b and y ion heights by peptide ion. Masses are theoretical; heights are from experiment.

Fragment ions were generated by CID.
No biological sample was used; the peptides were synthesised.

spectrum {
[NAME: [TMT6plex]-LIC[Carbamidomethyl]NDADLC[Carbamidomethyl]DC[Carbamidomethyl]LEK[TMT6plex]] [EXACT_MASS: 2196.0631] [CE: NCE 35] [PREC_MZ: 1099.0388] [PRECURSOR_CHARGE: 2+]
Mass          Abundance (%) Ion
-----------------------------------------
343.254       13            b1
376.276       19            y1
456.338       14            b2
505.318       8             y2
616.369       10            b3
618.402       10            y3
730.412       9             b4
778.433       87            y4
791.358       2             y11^2+
845.439       97            b5
871.373       2             y12^2+
893.460       22            y5
916.476       15            b6
1031.503      100           b7
1053.491      57            y6
1144.587      21            b8
1166.575      95            y7
1281.602      17            y8
1304.618      8             b9
1352.639      84            y9
1419.645      83            b10
1467.666      12            y10
1579.675      4             b11
1581.709      11            y11
1692.759      7             b12
1741.739      20            y12
1821.802      23            b13
1854.823      17            y13
}

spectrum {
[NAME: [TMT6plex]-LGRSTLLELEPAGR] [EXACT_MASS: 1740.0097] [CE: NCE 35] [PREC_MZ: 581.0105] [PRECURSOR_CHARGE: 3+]
Mass          Abundance (%) Ion
-----------------------------------------
175.119       2             y1
232.140       1             y2
278.692       4             b3^2+
303.178       1             y3
322.208       2             b4^2+
343.254       2             b1
372.732       2             b5^2+
400.276       57            b2
429.274       6             b6^2+
485.816       6             b7^2+
529.273       8             y5
550.337       30            b8^2+
556.377       2             b3
593.327       4             y11^2+
606.879       15            b9^2+
642.357       21            y6
643.409       7             b4
671.401       100           b10^2+
699.889       5             y13^2+
719.927       6             b11^2+
755.446       11            b12^2+
771.400       13            y7
783.956       10            b13^2+
857.541       1             b6
884.484       6             y8
970.625       2             b7
997.568       2             y9
1098.615      2             y10
1099.667      4             b8
1185.647      2             y11
1341.794      1             b10
}

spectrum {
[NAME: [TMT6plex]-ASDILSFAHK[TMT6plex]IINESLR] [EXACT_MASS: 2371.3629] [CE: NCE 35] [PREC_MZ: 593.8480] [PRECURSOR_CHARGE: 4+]
Mass          Abundance (%) Ion
-----------------------------------------
175.119       1             y1
252.642       1             y4^2+
288.203       1             y2
301.207       1             b1
375.235       6             y3
388.239       2             b2
401.254       4             y8^3+
422.748       1             y7^2+
446.940       26            y9^3+
470.619       7             y10^3+
503.266       45            b3
504.278       25            y4
510.301       100           b10^3+
519.642       18            y11^3+
548.653       77            y12^3+
585.690       29            b12^3+
586.319       23            b9^2+
601.377       26            y8^2+
616.350       35            b4
618.321       29            y5
624.042       17            y14^3+
662.384       2             y15^3+
666.719       16            b14^3+
669.906       85            y9^2+
691.395       4             y16^3+
695.730       6             b15^3+
705.425       42            y10^2+
729.434       15            b5
731.405       21            y6
733.424       7             b16^3+
764.948       3             b10^2+
778.959       30            y11^2+
816.466       14            b6
821.490       2             b11^2+
822.475       56            y12^2+
844.489       22            y7
879.017       7             y13^2+
935.559       1             y14^2+
963.535       3             b7
1034.572      11            b8
1036.589      2             y16^2+
}

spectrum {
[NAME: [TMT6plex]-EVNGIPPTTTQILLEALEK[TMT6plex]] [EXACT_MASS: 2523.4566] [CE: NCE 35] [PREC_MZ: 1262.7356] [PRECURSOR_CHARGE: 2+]
Mass          Abundance (%) Ion
-----------------------------------------
359.213       2             b1
376.276       2             y1
572.324       11            b3
629.346       22            b4
742.430       56            b5
818.482       5             y5
839.482       3             b6
892.024       20            y14^2+
931.566       2             y6
948.566       1             y15^2+
1044.650      3             y7
1138.631      2             b9
1157.734      6             y8
1239.678      7             b10
1285.793      1             y9
1367.737      1             b11
1386.841      2             y10
1480.821      7             b12
1487.888      3             y11
1593.905      1             b13
1706.989      2             b14
1783.041      100           y14
1896.125      1             y15
1907.069      2             b16
1953.147      8             y16
}

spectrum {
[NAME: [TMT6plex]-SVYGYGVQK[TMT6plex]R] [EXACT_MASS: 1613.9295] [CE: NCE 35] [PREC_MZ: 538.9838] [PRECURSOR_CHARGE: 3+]
Mass          Abundance (%) Ion
-----------------------------------------
175.119       12            y1
266.692       3             y2^2+
317.202       15            b1
380.256       3             y4^2+
408.766       9             y5^2+
416.271       15            b2
490.298       9             y6^2+
518.809       21            y7^2+
579.334       12            b3
600.340       45            y8^2+
636.355       48            b4
649.875       36            y9^2+
660.435       6             y3
720.916       100           b9^2+
799.419       30            b5
816.525       6             y5
856.440       58            b6
955.509       9             b7
1036.610      6             y7
1083.567      3             b8
}

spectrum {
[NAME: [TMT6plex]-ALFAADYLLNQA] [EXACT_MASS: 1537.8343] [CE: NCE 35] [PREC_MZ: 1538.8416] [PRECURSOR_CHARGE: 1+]
Mass          Abundance (%) Ion
-----------------------------------------
561.360       13            b3
632.397       18            b4
703.434       19            b5
818.461       100           b6
981.524       73            b7
1094.608      99            b8
1207.692      70            b9
1321.735      46            b10
1449.794      53            b11
}

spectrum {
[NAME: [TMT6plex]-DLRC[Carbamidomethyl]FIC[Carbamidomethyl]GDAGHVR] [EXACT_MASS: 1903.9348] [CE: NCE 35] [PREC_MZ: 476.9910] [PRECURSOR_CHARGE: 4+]
Mass          Abundance (%) Ion
-----------------------------------------
175.119       7             y1
206.127       13            y3^2+
234.638       9             y4^2+
270.156       36            y5^2+
274.187       11            y2
307.695       3             b3^2+
327.670       2             y6^2+
345.197       44            b1
356.180       3             y7^2+
377.850       2             y10^3+
387.710       5             b4^2+
411.246       12            y3
431.194       1             y11^3+
436.196       5             y8^2+
458.281       5             b2
461.244       12            b5^2+
468.268       25            y4
492.738       2             y9^2+
517.786       30            b6^2+
520.922       57            y13^3+
539.305       14            y5
544.592       4             b12^3+
566.272       2             y10^2+
577.615       6             b13^3+
597.802       9             b7^2+
614.382       1             b3
626.312       8             b8^2+
646.287       1             y11^2+
654.332       4             y6
683.826       100           b9^2+
711.353       6             y7
719.344       6             b10^2+
747.855       12            b11^2+
871.384       3             y8
}

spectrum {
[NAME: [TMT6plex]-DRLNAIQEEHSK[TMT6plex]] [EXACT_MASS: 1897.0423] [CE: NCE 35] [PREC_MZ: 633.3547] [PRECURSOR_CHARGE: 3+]
Mass          Abundance (%) Ion
-----------------------------------------
251.153       4             b2^2+
300.687       25            y3^2+
307.695       1             b3^2+
345.197       20            b1
365.208       16            y4^2+
376.276       45            y1
400.235       16            b5^2+
429.730       7             y5^2+
456.777       17            b6^2+
463.308       100           y2
493.759       8             y6^2+
501.298       7             b2
520.806       46            b7^2+
550.301       8             y7^2+
585.327       93            b8^2+
600.367       84            y3
614.382       18            b3
642.841       5             y9^2+
649.849       92            b9^2+
699.383       6             y10^2+
718.378       63            b10^2+
728.425       7             b4
729.409       31            y4
761.894       17            b11^2+
777.433       37            y11^2+
799.462       14            b5
858.452       20            y5
912.546       17            b6
986.510       7             y6
1040.605      12            b7
1099.594      1             y7
1169.648      14            b8
1170.632      10            y8
1298.690      17            b9
1397.759      1             y10
}

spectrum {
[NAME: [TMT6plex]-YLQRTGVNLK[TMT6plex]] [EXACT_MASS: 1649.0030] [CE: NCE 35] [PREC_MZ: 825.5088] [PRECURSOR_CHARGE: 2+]
Mass          Abundance (%) Ion
-----------------------------------------
376.276       100           y1
393.234       64            b1
474.777       2             b6^2+
489.360       52            y2
506.318       39            b2
508.824       6             y7^2+
524.311       6             b7^2+
572.854       14            y8^2+
581.333       44            b8^2+
603.403       70            y3
629.396       20            y9^2+
634.376       41            b3
637.875       32            b9^2+
702.471       18            y4
759.493       74            y5
790.477       47            b4
860.540       98            y6
891.525       15            b5
948.546       11            b6
1016.641      32            y7
1047.615      45            b7
1144.700      52            y8
1161.658      50            b8
1257.784      73            y9
1274.742      79            b9
}

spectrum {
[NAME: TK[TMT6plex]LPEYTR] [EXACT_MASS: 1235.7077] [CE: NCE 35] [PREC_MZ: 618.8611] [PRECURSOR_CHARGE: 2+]
Mass          Abundance (%) Ion
-----------------------------------------
175.119       3             y1
276.167       6             y2
389.708       9             y6^2+
399.750       3             b5^2+
439.230       97            y3
459.313       43            b2
481.281       6             b6^2+
531.805       11            b7^2+
568.273       20            y4
572.397       86            b3
665.325       40            y5
669.450       6             b4
778.409       20            y6
798.492       100           b5
961.556       23            b6
1062.603      26            b7
}

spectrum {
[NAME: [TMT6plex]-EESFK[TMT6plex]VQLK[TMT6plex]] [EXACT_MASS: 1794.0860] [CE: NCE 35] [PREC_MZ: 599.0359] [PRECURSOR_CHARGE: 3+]
Mass          Abundance (%) Ion
-----------------------------------------
359.213       16            b1
376.276       31            y1
488.255       24            b2
489.360       34            y2
537.376       15            y5^2+
540.310       39            b5^2+
575.287       25            b3
610.910       9             y6^2+
617.418       27            y3
653.874       100           b7^2+
710.416       36            b8^2+
716.487       25            y4
718.948       59            y8^2+
722.356       7             b4
1079.614      3             b5
1178.682      2             b6
1306.741      2             b7
}

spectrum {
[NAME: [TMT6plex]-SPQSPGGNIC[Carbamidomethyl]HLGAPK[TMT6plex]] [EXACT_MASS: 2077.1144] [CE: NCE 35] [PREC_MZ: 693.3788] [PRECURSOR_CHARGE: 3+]
Mass          Abundance (%) Ion
-----------------------------------------
317.202       8             b1
376.276       9             y1
426.269       10            y6^2+
473.328       81            y2
506.284       9             y7^2+
542.314       6             b3
544.366       14            y3
562.826       5             y8^2+
601.387       100           y4
619.847       1             y9^2+
629.346       19            b4
648.358       4             y10^2+
676.869       9             y11^2+
682.833       36            b11^2+
714.471       30            y5
725.395       19            y12^2+
726.398       12            b5
739.375       79            b12^2+
767.885       26            b13^2+
768.911       22            y13^2+
783.420       2             b6
803.404       75            b14^2+
840.441       3             b7
851.530       15            y6
881.467       19            y15^2+
954.484       11            b8
1011.561      6             y7
1067.568      16            b9
1227.599      19            b10
}

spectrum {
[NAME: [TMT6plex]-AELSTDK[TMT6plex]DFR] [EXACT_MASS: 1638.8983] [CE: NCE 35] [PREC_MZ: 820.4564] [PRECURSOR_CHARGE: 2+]
Mass          Abundance (%) Ion
-----------------------------------------
301.207       3             b1
322.187       53            y2
430.250       9             b2
543.334       5             b3
602.353       2             b7^2+
605.835       8             y8^2+
630.366       3             b4
659.866       7             b8^2+
670.356       3             y9^2+
731.414       3             b5
733.401       5             b9^2+
794.472       47            y4
846.441       51            b6
909.499       2             y5
1010.547      2             y6
1097.579      6             y7
1203.698      2             b7
1210.663      10            y8
1318.725      100           b8
1339.706      4             y9
1465.794      6             b9
}

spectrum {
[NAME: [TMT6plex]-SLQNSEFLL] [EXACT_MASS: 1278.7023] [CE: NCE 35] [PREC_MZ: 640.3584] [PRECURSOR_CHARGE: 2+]
Mass          Abundance (%) Ion
-----------------------------------------
245.186       21            y2
392.254       14            y3
558.345       7             b3
608.329       14            y5
888.462       43            b6
1035.531      100           b7
}